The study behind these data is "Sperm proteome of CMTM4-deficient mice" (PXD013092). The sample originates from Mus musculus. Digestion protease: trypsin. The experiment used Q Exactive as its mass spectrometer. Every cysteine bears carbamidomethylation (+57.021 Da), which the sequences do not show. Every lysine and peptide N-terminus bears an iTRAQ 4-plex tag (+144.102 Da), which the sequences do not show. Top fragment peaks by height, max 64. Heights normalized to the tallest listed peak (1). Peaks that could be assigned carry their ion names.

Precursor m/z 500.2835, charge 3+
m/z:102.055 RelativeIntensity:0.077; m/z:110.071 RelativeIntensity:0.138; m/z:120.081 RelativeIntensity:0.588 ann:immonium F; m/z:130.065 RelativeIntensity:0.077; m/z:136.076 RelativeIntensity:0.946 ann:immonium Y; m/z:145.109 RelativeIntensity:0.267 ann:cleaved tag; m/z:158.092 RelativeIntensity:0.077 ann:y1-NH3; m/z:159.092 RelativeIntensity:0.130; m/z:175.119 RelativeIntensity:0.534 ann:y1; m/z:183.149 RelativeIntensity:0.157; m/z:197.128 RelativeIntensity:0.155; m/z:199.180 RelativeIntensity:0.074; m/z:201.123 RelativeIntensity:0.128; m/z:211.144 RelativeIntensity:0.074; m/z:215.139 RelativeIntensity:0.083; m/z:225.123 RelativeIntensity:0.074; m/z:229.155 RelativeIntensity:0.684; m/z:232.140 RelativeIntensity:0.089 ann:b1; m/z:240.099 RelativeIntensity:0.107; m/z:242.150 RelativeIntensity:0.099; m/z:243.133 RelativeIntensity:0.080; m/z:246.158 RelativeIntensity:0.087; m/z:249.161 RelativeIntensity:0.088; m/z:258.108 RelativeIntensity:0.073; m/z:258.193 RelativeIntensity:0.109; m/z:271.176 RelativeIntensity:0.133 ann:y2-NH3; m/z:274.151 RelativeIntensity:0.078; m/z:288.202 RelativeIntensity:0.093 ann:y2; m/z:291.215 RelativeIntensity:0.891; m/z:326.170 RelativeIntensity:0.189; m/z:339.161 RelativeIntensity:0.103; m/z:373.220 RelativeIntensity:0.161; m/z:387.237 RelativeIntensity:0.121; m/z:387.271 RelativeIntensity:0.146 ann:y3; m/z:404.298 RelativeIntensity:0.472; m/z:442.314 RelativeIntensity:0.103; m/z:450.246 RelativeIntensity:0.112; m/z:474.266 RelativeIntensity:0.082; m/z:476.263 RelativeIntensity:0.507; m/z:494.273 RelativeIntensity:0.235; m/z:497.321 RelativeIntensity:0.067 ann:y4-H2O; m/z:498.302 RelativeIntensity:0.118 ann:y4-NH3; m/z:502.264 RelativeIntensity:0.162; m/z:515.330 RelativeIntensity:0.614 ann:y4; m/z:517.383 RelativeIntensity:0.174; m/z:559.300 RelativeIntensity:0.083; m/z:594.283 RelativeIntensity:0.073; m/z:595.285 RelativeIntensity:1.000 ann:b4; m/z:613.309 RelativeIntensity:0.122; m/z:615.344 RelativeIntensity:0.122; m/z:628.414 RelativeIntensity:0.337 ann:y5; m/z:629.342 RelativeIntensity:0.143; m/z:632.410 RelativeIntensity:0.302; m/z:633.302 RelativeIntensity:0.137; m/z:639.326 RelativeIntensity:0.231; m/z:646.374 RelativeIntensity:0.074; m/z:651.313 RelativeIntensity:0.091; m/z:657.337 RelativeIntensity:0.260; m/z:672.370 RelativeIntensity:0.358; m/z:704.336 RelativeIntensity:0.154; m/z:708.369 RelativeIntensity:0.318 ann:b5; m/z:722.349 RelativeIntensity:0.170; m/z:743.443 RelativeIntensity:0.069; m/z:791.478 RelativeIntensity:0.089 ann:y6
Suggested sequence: SFTDLYIQVIR
Assignment confidence: 99%
Close rivals: none in contention
Calculated mass: 1497.8313 Da
Precursor mass error: -1.8 ppm
Explained intensity: 40%
Bonds covered: 8 of 10
Species: Mus musculus